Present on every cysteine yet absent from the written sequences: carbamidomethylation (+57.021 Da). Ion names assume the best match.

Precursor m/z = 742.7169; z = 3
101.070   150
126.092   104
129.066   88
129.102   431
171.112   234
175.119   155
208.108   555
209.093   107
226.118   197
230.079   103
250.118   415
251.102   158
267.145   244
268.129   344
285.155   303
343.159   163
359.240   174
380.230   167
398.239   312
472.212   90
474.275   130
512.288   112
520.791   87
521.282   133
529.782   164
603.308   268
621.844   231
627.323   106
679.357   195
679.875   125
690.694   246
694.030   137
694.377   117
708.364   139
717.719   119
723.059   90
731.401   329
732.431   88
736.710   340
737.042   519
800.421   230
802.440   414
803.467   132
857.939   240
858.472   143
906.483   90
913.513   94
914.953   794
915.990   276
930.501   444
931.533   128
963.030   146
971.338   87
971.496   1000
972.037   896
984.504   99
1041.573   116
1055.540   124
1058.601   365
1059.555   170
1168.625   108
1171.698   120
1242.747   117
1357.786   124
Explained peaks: 175.119 is y1 +R, 359.240 is y3 +LA, 603.308 is y5 +ED, 731.401 is y6 +K, 802.440 is y7 +A, 930.501 is y8 +Q, 529.782 is y9++ +Q, 621.844 is y11++ +AL, 679.357 is y12++ +D, 800.421 is y14++ +LE, 857.939 is y15++ +D, 914.953 is y16++ +N, 971.496 is y17++ +L, 690.694 is y18+++ +K, 285.155 is b2 +[+42.0106]-NK, 398.239 is b3 +L, 512.288 is b4 +N, 267.145 is b2-H2O, 268.129 is b2-NH3, 380.230 is b3-H2O, 129.066 is a1, 736.710 is precursor-H2O+++, 737.042 is precursor-NH3+++, 230.079 is ND internal, 343.159 is LND internal, 101.070 is Imm-Q
Hits:
#1 [+42.0106]-NKLNDLEDALQQAKEDLAR (0.99)
PTMs: acetylation on the N-terminus
Molecular formula: C93H156N28O35
Calculated monoisotopic mass: 2225.1288 Da
Intensity explained: 53%
From protein: Keratin, type II cytoskeletal 1 (KRT1, P04264)
Residues: 442-460
Residues the ladder does not order: L6-E7, A9-L10, E15-D16, L17-A18

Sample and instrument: Organism: Homo sapiens. Protease for the digest: trypsin. Method used for fragmentation: HCD.